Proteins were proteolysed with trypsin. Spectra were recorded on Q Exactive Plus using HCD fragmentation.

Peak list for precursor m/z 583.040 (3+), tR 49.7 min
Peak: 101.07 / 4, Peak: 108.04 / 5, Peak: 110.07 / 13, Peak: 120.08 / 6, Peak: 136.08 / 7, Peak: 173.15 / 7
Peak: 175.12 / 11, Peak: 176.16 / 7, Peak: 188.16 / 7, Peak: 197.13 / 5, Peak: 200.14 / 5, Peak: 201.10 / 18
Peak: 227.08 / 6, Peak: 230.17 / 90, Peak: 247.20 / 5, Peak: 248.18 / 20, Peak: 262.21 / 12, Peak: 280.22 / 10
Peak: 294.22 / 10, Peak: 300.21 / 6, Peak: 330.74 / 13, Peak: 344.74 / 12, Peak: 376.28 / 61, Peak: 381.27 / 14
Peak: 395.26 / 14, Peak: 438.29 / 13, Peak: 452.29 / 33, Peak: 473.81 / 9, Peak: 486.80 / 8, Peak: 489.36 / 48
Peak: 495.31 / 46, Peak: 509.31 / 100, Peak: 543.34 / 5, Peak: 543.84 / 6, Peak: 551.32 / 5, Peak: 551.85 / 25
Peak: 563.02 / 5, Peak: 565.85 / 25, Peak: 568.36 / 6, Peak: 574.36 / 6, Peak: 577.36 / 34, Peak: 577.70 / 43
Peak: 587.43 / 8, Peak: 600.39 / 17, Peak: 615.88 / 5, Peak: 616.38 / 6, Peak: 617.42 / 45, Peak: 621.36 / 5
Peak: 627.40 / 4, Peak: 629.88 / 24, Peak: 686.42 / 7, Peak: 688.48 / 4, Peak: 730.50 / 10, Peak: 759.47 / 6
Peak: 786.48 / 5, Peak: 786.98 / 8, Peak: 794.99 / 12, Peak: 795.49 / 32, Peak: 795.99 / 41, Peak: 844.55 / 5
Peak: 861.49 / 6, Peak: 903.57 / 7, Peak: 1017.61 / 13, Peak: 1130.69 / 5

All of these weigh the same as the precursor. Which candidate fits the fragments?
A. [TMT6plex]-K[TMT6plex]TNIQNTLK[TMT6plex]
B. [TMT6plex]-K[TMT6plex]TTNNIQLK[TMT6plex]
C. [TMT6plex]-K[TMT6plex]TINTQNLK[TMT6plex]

Option B. Looking at matched b and y ions, we get 8 for A, 18 for B and 8 for C.

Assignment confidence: near certain, 99%
Peak labels:
- Q immonium, 101.07
- intact tag, 230.17
- b1^2, 294.22
- b2^2, 344.74
- y1, 376.28
- b3^2, 395.26
- b4^2, 452.29
- y2, 489.36
- b5^2, 509.31
- b6^2, 565.85
- precursor-NH3^3, 577.36
- precursor-NH3^3+i, 577.70
- b1, 587.43
- y3-NH3, 600.39
- y3, 617.42
- b7-NH3^2, 621.36
- b7^2, 629.88
- b8^2, 686.42
- b2, 688.48
- y4, 730.50
- y5, 844.55
- b4, 903.57
- b5, 1017.61
- b6, 1130.69